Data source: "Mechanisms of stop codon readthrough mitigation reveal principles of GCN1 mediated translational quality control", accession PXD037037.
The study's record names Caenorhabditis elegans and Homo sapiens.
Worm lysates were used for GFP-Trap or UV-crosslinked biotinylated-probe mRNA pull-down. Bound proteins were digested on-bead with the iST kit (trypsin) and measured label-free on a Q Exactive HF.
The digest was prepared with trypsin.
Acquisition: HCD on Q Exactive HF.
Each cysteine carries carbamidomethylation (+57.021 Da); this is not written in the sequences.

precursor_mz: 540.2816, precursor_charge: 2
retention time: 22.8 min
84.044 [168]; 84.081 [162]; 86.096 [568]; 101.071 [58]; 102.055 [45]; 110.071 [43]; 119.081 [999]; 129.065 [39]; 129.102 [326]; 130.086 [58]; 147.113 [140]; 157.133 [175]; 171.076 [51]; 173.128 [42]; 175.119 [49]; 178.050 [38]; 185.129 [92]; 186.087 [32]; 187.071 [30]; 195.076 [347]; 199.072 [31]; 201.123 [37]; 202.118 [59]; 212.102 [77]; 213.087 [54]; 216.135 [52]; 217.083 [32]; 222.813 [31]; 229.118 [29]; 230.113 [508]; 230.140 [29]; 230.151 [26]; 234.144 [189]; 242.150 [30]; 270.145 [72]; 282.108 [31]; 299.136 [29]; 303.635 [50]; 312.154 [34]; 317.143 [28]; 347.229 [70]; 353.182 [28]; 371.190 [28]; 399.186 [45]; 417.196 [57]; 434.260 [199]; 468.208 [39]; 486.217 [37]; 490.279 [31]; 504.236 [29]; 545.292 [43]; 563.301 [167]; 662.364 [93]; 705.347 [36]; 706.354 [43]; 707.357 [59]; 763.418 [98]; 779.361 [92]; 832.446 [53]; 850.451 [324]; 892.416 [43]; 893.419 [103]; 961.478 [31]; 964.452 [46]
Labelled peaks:
147.11,y1 +K
234.14,y2 +S
347.23,y3 +L
434.26,y4 +S
563.30,y5 +E
662.36,y6 +V
763.42,y7 +T
850.45,y8 +S
230.11,b2 +TQ
317.14,b3 +S
129.10,y1-18
130.09,y1-17
216.14,y2-18
545.29,y5-18
832.45,y8-18
961.48,y9-17
212.10,b2-18
213.09,b2-17
299.14,b3-18
202.12,a2
173.13,int(TV-28)
199.07,int(ES-18)
201.12,int(TV)
217.08,int(ES)
229.12,int(VE)
417.20,int(STVE)
84.04,immonium E-18
84.08,immonium K-17
86.10,immonium L/I
101.07,immonium Q
102.06,immonium E
Best candidate: TQSTVESLSK
Estimated probability: 99%
Molecular formula: C44H78N12O19
Monoisotopic mass: 1078.5506 Da
Precursor mass error: -1.8 ppm
Bonds covered: 8 of 9
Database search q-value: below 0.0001
Neutral mass: 1078.549 Da
Order taken from the database: T1-Q2